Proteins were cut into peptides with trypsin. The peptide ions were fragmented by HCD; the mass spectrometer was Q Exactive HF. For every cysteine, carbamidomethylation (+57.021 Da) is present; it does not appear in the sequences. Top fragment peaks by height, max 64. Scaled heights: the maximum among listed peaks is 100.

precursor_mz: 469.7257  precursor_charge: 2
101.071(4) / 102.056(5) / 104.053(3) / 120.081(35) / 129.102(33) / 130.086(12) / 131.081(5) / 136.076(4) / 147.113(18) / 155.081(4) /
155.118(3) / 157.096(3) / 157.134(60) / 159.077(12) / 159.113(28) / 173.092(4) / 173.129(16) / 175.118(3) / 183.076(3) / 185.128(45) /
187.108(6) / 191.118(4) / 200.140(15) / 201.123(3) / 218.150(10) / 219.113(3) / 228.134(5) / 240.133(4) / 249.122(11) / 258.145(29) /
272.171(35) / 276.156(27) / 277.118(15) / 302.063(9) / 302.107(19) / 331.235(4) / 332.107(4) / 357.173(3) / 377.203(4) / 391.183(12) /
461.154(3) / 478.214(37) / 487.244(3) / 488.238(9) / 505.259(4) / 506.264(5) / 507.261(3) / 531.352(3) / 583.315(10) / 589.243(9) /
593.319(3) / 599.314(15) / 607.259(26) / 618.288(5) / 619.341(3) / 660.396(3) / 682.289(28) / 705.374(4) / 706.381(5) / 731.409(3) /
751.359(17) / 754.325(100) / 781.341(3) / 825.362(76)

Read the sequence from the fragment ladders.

The precursor appears at m/z 469.7257 with charge 2+; its neutral mass is 937.437 Da.

y series, reading in from the C-terminus, initial value water plus a proton (19.018):
y1 147.113: +128.095 = K
y2 276.156: +129.043 = E
y3 391.183: +115.027 = D
y4 478.214: +87.031 = S
y5 607.259: +129.045 = E
y6 754.325: +147.066 = F
y7 825.362: +71.037 = A
Difference between MH+ and the last y ion: 113.08 = L/I

The match is the peptide IAFESDEK. Its calculated mass is 937.439 Da. Telling L from I takes more than these masses.

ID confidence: very high, 99%
Peaks accounted for: 754.325 [y6]; 825.362 [y7]; 157.134 [a2]; 185.128 [b2]; 478.214 [y4]; 120.081 [immonium F]; 129.102 [y1-H2O]; 258.145 [y2-H2O]; 276.156 [y2]; 607.259 [y5]; 147.113 [y1]; 277.118 [int. FE]; 130.086 [y1-NH3]; 391.183 [y3]; 249.122 [int. FE-CO]; 589.243 [y5-H2O]; 102.056 [immonium E]; 191.118 [int. AF-CO]; 332.107 [int. ESD]; 461.154 [int. ESDE]; 219.113 [int. AF]